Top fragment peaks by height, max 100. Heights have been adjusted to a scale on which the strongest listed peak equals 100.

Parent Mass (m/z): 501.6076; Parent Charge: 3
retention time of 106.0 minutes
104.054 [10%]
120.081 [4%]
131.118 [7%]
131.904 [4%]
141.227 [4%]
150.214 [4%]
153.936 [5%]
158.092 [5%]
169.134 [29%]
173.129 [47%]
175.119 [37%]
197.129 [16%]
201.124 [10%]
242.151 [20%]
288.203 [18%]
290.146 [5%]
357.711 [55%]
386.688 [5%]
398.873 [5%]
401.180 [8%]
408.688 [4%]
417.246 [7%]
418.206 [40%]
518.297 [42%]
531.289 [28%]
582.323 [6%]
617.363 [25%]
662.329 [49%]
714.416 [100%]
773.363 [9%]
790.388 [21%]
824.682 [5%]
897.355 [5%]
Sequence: SLLQGTIQMIQDR
Assignment confidence: confident, 99%
PTMs: none
Calculated monoisotopic mass: 1501.7923 Da
Mass error: +5.8 ppm
Explained intensity: 47%
Bonds covered: 7 of 12
Protein: Cell surface hyaluronidase (Cemip2, Q5FWI3)
Location: 321-333
Protein's organism: Mus musculus
Observed mass: 1501.801 Da
Fragment assignments:
immonium M: 104.054
y1-NH3: 158.092
a2: 173.129
y1: 175.119
b2: 201.124
int(LQ): 242.151
y2: 290.146
y6-H2O^2: 386.688
y3-NH3: 401.180
y3: 418.206
y4: 531.289
b6-H2O: 582.323
y5: 662.329
y6-NH3: 773.363
y6: 790.388

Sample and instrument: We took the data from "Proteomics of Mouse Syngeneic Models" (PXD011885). The sample material stems from Mus musculus. Recorded for this sample: strain: F9; tumor type: teratocarcinoma; extract: membrane-enriched fraction. Cleaved with trypsin. Mass spectrometer Q Exactive, fragmentation HCD.